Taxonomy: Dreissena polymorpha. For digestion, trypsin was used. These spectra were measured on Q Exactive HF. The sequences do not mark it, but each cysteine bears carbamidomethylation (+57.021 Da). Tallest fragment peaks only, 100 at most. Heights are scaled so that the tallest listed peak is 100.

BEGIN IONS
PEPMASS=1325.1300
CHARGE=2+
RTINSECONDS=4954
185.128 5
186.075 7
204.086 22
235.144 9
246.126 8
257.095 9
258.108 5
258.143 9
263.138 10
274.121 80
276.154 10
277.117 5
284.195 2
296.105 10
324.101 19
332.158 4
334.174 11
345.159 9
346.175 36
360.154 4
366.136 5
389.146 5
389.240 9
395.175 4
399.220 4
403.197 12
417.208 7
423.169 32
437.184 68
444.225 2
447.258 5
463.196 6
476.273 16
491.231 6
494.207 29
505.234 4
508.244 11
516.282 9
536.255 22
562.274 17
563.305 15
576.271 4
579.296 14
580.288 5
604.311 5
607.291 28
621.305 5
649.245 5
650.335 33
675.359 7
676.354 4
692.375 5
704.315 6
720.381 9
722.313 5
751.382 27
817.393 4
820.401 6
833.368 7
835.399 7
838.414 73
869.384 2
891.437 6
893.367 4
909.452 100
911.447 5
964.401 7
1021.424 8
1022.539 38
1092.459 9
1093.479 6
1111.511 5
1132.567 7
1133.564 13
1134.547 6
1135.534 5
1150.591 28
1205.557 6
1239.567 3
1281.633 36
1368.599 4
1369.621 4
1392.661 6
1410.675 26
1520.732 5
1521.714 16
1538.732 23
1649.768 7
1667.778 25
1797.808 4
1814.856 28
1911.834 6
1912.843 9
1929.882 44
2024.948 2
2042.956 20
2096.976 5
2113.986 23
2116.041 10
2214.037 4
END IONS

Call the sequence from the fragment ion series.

Converting the precursor at m/z 1325.1300 (2+) to neutral mass gives 2648.245 Da.

y ladder (C-terminus first), start = water + proton (19.018):
y2 276.154: +257.136 = a gap (could be A + W, or E + K, or R + T, in either order)
y3 389.240: +113.086 = L/I
y4 476.273: +87.033 = S
y5 563.305: +87.032 = S
y6 650.335: +87.030 = S
y7 751.382: +101.047 = T
y8 838.414: +87.032 = S
y9 909.452: +71.038 = A
y10 1022.539: +113.087 = L/I
y11 1150.591: +128.052 = Q
y12 1281.633: +131.042 = M
y13 1410.675: +129.042 = E
y14 1538.732: +128.057 = Q
y15 1667.778: +129.046 = E
y16 1814.856: +147.078 = F
y17 1929.882: +115.026 = D
y18 2042.956: +113.074 = L/I
y19 2113.986: +71.030 = A
Subtract the last y ion from the whole peptide (MH+): 535.27 = residues not identified by this step

b series (read from the N-terminus; start 1.007, a proton):
b2 274.121: +273.114 = a gap (could be C(+57.02) + L/I, or S + W, in either order)
b3 437.184: +163.063 = Y
b4 536.255: +99.071 = V
b5 607.291: +71.036 = A
b6 720.381: +113.090 = L/I
b7 835.399: +115.018 = D
b9 1111.511: +276.112 = a gap (could be E + F, in either order)
b10 1239.567: +128.056 = Q
b11 1368.599: +129.032 = E

These steps get as far as (273.114 Da)YVALDFEQEMQLASTSSSL(257.136 Da), leaving the gaps open. L is written for L/I.

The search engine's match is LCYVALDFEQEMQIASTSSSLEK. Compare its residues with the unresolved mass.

273.114 Da is LC[+57.0215], whose residues add up to 273.115.
257.136 Da is EK, whose residues add up to 257.138.
Peptide mass: 2648.235 Da (calculated).

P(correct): 0.99
Matched peaks: {"276.154": "y2", "389.240": "y3", "476.273": "y4", "563.305": "y5", "650.335": "y6", "751.382": "y7", "838.414": "y8", "909.452": "y9", "1022.539": "y10", "1150.591": "y11", "1281.633": "y12", "1410.675": "y13", "1538.732": "y14", "1667.778": "y15", "1814.856": "y16", "1929.882": "y17", "2042.956": "y18", "2113.986": "y19", "274.121": "b2", "437.184": "b3", "536.255": "b4", "607.291": "b5", "720.381": "b6", "835.399": "b7", "1111.511": "b9", "1239.567": "b10", "1368.599": "b11", "258.143": "y2-H2O", "820.401": "y8-H2O", "891.437": "y9-H2O", "1133.564": "y11-NH3", "1392.661": "y13-H2O", "1520.732": "y14-H2O", "1521.714": "y14-NH3", "1649.768": "y15-H2O", "1797.808": "y16-NH3", "1912.843": "y17-NH3", "2024.948": "y18-H2O", "2096.976": "y19-NH3", "817.393": "b7-H2O", "246.126": "a2", "579.296": "a5", "692.375": "a6", "185.128": "internal-AL", "235.144": "internal-YV-CO", "258.108": "internal-EQ", "263.138": "internal-YV", "277.117": "internal-FE", "284.195": "internal-VAL", "296.105": "internal-CY-CO", "324.101": "internal-CY", "334.174": "internal-YVA", "389.146": "internal-QEM", "423.169": "internal-CYV", "444.225": "internal-MQIA", "447.258": "internal-YVAL", "494.207": "internal-CYVA"}